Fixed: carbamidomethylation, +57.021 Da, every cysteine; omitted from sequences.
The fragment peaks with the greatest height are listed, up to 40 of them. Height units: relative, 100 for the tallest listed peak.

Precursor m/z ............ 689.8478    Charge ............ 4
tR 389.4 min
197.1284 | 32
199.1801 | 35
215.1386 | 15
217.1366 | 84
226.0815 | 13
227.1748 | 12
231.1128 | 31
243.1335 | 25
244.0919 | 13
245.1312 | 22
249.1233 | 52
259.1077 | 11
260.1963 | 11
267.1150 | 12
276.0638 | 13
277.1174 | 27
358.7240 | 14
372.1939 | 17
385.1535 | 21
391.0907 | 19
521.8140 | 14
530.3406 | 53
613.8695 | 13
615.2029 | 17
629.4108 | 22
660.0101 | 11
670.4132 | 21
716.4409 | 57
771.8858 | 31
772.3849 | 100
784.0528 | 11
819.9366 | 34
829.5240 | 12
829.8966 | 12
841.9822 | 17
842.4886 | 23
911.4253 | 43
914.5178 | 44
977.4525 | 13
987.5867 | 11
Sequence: EFLENEQDLPHATNMSALSVGGLKR
P(correct): 0.90
Chemical formula: C118H190N34O40S
Calculated mass: 2755.3599 Da
Cleavages seen: 7 of 24
Measured neutral mass: 2755.362 Da
What each peak is: 716.44 y7; 530.34 y5; 249.12 a2; 819.94 y16++; 277.12 b2; 629.41 y6; 372.19 b3-H2O; 358.72 y7++; 829.52 y8; 259.11 b2-H2O; 987.59 y10

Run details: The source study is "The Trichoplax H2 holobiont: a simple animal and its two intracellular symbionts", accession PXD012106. The material is from Trichoplax sp. H2. Experimental condition: material: whole animals. Protease: trypsin. Instrument: Q Exactive (fragmentation by HCD).